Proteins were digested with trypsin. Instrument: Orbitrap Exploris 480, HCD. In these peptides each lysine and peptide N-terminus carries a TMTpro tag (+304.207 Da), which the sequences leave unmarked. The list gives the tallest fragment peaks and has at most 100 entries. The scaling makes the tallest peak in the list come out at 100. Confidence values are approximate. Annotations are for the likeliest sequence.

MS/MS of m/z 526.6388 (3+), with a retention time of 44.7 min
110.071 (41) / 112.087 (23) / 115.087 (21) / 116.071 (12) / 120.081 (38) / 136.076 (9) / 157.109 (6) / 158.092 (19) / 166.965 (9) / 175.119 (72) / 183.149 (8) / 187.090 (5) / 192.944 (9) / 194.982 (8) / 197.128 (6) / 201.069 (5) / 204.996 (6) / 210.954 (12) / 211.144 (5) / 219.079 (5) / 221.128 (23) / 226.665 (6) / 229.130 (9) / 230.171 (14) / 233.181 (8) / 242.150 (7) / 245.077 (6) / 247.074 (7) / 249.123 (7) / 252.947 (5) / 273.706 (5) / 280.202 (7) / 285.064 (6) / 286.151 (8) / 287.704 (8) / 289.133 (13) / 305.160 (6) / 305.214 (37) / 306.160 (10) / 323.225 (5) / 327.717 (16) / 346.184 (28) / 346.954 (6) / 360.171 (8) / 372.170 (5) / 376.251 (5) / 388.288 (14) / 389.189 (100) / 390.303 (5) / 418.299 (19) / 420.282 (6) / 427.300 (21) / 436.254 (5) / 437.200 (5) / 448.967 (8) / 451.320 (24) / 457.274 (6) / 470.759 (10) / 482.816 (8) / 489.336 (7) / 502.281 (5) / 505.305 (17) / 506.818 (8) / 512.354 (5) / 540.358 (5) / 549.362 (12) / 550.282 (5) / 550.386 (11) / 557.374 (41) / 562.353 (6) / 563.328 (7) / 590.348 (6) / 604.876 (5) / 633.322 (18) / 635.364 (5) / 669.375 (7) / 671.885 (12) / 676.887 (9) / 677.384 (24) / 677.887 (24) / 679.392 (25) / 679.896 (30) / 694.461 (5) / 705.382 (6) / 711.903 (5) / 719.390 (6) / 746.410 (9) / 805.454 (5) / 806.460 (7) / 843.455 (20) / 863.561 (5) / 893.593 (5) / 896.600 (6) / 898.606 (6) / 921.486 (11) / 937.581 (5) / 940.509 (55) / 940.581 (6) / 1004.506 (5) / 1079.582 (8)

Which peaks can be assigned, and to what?
112.087  immonium R-NH3
157.109  y1-H2O
158.092  y1-NH3
175.119  y1
287.704  b2 2+
289.133  y2-NH3
305.214  whole tag
306.160  y2
327.717  b3-NH3 2+
390.303  a1
418.299  b1
437.200  y3
505.305  parent-CH4SO 3+
550.282  y4
557.374  b2-NH3
562.353  b7-H2O 2+
633.322  y5-CH4SO
746.410  y6-CH4SO
843.455  y7-CH4SO
940.509  y8-CH4SO
1004.506  y8

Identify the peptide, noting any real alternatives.
LRPPIM[Oxidation]IMMR
Match confidence: strong, 95%

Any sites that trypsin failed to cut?
Missed cleavages: none.

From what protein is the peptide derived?
Lanosterol 14-alpha demethylase (CYP51A1, Q16850), residues 379 to 388.

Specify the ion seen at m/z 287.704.
The peak at m/z 287.704 is the ion b2 2+, which here means the first 2 residues (LR), charge 2+.